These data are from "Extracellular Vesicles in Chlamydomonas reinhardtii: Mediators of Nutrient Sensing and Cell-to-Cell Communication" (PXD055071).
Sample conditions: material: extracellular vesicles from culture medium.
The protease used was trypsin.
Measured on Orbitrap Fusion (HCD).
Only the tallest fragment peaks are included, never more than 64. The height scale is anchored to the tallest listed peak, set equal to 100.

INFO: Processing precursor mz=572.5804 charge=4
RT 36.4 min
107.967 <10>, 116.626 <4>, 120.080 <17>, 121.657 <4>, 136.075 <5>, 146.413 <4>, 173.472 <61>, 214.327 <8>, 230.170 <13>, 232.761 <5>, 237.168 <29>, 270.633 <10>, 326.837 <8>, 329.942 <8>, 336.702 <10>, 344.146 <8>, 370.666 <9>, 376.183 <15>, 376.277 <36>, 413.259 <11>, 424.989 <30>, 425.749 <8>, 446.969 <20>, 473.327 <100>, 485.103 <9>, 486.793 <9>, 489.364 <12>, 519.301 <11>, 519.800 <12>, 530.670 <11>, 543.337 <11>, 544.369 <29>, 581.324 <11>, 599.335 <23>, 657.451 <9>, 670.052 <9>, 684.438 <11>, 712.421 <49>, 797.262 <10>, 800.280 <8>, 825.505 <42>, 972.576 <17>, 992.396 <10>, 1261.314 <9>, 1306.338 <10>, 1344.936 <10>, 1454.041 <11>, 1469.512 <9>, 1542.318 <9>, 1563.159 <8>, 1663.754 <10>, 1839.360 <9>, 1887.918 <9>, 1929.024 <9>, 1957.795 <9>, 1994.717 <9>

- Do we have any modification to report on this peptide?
  Yes, the following: a TMT 6/10/11-plex tag on the N-terminus and a TMT 6/10/11-plex tag on K17.

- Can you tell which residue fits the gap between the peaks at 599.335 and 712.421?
  The gap is 113.086, which matches leucine or isoleucine (L/I), residue mass 113.084.

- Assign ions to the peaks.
  376.28  y1 +K(tmt)
473.33  y2 +P
237.17  y2²⁺
544.37  y3 +A
657.45  y4 +I
599.34  b4
712.42  b5 +I
825.51  b6 +I
972.58  b7 +F
581.32  b4-H2O
344.15  internal DEV
120.08  imm F
230.17  whole tag

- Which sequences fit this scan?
  #1 (tmt)-NAPSIIFIDEVDSIAPK(tmt) (0.99)

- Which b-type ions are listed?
  b4, b5, b6 and b7.

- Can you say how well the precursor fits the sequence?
  Calculated m/z 572.5792 implies an error of +2.1 ppm.